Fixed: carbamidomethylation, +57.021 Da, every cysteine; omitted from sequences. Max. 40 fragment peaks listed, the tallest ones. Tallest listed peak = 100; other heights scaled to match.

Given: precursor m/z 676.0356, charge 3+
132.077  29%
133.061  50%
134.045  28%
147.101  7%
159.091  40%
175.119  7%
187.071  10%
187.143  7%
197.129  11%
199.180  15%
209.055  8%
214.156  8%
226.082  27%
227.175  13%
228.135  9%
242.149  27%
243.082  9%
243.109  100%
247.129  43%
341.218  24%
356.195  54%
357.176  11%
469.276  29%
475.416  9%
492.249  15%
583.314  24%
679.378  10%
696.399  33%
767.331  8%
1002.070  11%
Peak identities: 134.05 y1; 199.18 int(IL-CO); 214.16 int(QI-CO); 226.08 b2-NH3; 227.18 int(IL); 228.14 int(LN); 242.15 int(QI); 243.11 b2; 247.13 y2; 341.22 int(ILN); 356.20 b3; 357.18 y3-H2O; 469.28 b4; 583.31 b5; 679.38 b6-NH3; 696.40 b6
Proposed peptides: {"NQILNLTTDNANILLQID": 0.90}
PTMs: none; Monoisotopic mass: 2025.0742 Da; Bond coverage: 7 of 17; Termini: one end was not made by the enzyme; Stretches of unproven order: N1-Q2, T7-Q16

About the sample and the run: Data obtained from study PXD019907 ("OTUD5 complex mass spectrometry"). Source species: Homo sapiens. Conditions of this sample: strain: Hep3B; material: nuclear extract; genotype: stable Flag-OTUD5 overexpression; treatment: bait: Flag-OTUD5; medium: DMEM with 10% FBS; extract: anti-Flag M2 immunoprecipitation. Proteins were cut into peptides with trypsin. Acquisition: HCD on Q Exactive HF.